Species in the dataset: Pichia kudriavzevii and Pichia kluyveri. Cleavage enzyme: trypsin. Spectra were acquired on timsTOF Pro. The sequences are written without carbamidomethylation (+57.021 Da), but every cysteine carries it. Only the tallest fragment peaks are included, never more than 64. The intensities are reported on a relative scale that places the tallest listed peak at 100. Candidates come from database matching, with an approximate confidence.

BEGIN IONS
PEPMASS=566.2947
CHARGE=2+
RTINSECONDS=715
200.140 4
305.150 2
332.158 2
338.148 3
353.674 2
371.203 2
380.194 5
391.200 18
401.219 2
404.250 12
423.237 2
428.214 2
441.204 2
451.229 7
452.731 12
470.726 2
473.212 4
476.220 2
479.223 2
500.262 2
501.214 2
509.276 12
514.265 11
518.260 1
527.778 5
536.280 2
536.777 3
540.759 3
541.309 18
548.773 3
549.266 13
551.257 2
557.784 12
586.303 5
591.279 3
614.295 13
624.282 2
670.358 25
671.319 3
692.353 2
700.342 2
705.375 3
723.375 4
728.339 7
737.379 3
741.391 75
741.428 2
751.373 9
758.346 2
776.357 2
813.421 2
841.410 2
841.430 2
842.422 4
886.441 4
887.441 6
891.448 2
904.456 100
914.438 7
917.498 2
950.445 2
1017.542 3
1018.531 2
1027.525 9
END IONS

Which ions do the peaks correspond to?
- a2, 200.140
- int. AEH, 338.148
- y7(2+), 371.203
- int. EHI, 380.194
- b3, 391.200
- y4, 404.250
- int. AEHI, 451.229
- y8(2+), 452.731
- y9-18(2+), 500.262
- int. YAEH, 501.214
- y9(2+), 509.276
- y5, 541.309
- prec-17(2+), 557.784
- b5, 591.279
- y6, 670.358
- a6, 700.342
- y7-18, 723.375
- b6, 728.339
- y7, 741.391
- b7, 841.430
- y8-18, 886.441
- y8-17, 887.441
- y8, 904.456
- y9, 1017.542

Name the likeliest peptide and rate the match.
NLYAEHIGSK
Probability correct: 99%

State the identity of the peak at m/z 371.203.
Ion y7(2+) is the peak at m/z 371.203: the last 7 residues (AEHIGSK), charge 2+.

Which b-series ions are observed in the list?
b3, b5, b6 and b7.

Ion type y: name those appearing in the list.
y4, y5, y6, y7, y8 and y9.